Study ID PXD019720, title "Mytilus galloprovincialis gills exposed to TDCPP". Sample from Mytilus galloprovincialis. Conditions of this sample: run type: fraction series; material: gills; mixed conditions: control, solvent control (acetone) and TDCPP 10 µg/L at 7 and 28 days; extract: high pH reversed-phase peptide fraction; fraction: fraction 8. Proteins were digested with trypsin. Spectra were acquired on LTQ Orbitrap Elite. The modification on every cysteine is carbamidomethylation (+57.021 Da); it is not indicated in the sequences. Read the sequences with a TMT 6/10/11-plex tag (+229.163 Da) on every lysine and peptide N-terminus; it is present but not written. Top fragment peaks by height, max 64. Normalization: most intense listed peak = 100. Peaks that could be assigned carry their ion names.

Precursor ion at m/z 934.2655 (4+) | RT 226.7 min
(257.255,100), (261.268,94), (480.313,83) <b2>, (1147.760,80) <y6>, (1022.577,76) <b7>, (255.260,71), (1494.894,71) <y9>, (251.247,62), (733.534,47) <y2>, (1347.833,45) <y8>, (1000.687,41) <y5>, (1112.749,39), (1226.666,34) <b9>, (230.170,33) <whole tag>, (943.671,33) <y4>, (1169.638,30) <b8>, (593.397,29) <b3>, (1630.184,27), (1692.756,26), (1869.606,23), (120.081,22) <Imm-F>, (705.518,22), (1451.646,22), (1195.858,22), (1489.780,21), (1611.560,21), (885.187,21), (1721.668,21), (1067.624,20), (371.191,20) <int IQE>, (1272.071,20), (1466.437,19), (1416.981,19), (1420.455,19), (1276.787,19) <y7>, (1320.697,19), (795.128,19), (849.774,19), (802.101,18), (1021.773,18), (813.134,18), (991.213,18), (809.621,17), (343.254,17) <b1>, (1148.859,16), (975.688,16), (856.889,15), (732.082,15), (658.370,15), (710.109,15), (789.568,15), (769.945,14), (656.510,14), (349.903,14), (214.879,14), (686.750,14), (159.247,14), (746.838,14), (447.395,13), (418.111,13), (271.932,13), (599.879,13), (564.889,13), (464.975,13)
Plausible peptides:
* LHISNLDFGVNDSDIQELFAEFGPLKK, firm, 99%
Mods: only the fixed ones
Chemical formula: C163[13C]12H272N37[15N]3O49
Theoretical neutral mass: 3733.0335 Da
Precursor mass error: -0.2 ppm
Explained intensity: 38%
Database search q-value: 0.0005
Protein match: THO complex subunit 4 (MGAL_10B069846, A0A8B6CH34)
Protein positions: 124-150
Organism: Mytilus galloprovincialis
Measured neutral mass: 3733.033 Da